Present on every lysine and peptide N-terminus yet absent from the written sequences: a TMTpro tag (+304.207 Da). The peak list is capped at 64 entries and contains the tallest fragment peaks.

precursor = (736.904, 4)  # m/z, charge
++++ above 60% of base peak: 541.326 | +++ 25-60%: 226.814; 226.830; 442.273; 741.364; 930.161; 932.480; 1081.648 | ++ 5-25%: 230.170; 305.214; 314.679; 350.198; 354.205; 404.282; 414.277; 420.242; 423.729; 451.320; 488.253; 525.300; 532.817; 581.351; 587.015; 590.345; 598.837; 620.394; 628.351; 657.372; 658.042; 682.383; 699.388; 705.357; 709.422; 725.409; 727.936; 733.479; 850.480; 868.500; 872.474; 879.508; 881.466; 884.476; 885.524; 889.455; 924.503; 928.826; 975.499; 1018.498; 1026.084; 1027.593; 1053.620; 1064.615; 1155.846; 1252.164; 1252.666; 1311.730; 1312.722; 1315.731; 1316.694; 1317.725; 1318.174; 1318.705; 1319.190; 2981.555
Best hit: HWAFEPDKEDPVSSLGIRPR, 90%
Mods: only the fixed ones
Formula: C121[13C]14H208N32[15N]4O37
Bond coverage: 9 of 19
Explained peaks:
y8 885.52
y10 1081.65
y10(2+) 541.33
y11(2+) 598.84
y13(2+) 879.51
y15(3+) 657.37
y19(2+) 1252.16
b1 442.27
b2 628.35
b2(2+) 314.68
b3 699.39
b3(2+) 350.20
b4(2+) 423.73
b5 975.50
b5(2+) 488.25
b10(2+) 932.48
y5-NH3 581.35
y8-NH3 868.50
y10-NH3 1064.62
y10-NH3(2+) 532.82
a1 414.28
internal PDKED 889.46
tag ion 305.21
y19(2+) isotope 1252.67

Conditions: The digest was prepared with trypsin. Spectra were acquired on Orbitrap Fusion Lumos.